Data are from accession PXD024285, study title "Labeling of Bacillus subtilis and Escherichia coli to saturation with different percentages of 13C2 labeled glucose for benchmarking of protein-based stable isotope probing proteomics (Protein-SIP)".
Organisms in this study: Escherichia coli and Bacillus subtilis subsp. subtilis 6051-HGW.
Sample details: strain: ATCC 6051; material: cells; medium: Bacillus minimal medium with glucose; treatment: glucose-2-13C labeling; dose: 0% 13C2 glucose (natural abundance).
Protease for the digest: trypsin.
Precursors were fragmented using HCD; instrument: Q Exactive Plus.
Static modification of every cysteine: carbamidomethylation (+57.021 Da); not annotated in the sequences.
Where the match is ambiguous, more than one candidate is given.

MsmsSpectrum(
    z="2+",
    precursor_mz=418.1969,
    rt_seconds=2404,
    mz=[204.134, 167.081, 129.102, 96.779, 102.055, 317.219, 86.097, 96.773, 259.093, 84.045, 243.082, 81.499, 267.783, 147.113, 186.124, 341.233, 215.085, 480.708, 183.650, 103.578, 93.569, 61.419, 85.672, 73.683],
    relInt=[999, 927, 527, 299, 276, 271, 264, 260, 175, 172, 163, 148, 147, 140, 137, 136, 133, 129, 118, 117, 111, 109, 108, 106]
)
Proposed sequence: EMEEIGK (0.95)
Monoisotopic mass: 834.3793 Da | Precursor mass error: -0.1 ppm | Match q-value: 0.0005 | Protein: Probable fructose-bisphosphate aldolase (fbaA, P13243) | Position in protein: 194-200 | Protein's organism: Bacillus subtilis | Observed mass: 834.379 Da | Order not shown by the fragments: E1-E4
Explained peaks: Imm-E-H2O = 84.045, Imm-L/I = 86.097, a1 = 102.055, y1-H2O = 129.102, y1 = 147.113, y2-H2O = 186.124, y2 = 204.134, b2-H2O = 243.082, y3 = 317.219